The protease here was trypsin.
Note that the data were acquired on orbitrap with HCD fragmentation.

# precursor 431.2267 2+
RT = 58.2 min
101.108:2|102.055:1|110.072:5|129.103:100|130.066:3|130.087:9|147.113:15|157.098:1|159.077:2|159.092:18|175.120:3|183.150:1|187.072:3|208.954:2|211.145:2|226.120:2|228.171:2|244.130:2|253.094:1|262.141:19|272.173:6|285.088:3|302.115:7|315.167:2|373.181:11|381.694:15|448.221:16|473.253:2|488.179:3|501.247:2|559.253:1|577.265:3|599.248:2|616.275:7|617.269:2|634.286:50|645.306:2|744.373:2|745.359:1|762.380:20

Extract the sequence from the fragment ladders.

The 2+ precursor ion, m/z 431.2267, has neutral mass 860.439 Da.

Start at 19.018 (water plus a proton) and follow the y series from the C-terminus:
y1 147.113: +128.095 = K
y2 262.141: +115.028 = D
y3 448.221: +186.080 = W
y4 577.265: +129.044 = E
y5 634.286: +57.021 = G
y6 762.380: +128.094 = K
From the last y ion to the whole peptide (MH+): 99.07 = V

The match is the peptide VKGEWDK. Its calculated mass is 860.439 Da.

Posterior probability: 0.99
Fragment assignments:
147.113 → y(1)
262.141 → y(2)
448.221 → y(3)
577.265 → y(4)
634.286 → y(5)
762.380 → y(6)
381.694 → y(6)^2
228.171 → b(2)
129.103 → y(1)-H2O
130.087 → y(1)-NH3
244.130 → y(2)-H2O
559.253 → y(4)-H2O
616.275 → y(5)-H2O
744.373 → y(6)-H2O
745.359 → y(6)-NH3
373.181 → y(6)-NH3^2
211.145 → b(2)-NH3
159.077 → int GE-CO
187.072 → int GE
302.115 → int WD
315.167 → int KGE
488.179 → int GEWD
501.247 → int KGEW
101.108 → Imm-K
102.055 → Imm-E
159.092 → Imm-W